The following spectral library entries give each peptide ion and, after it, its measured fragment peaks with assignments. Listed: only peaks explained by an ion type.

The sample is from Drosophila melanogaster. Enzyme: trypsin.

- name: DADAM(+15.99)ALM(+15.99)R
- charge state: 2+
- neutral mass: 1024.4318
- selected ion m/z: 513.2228
peak_mz | norm. int. | annotation
159.077 | 44 | a2
175.119 | 100 | y1
187.071 | 25 | b2
302.098 | 14 | b3
442.281 | 13 | y4-64
506.281 | 22 | y4
653.312 | 13 | y5
775.378 | 14 | y7-64
839.388 | 33 | y7
Confidence: 98%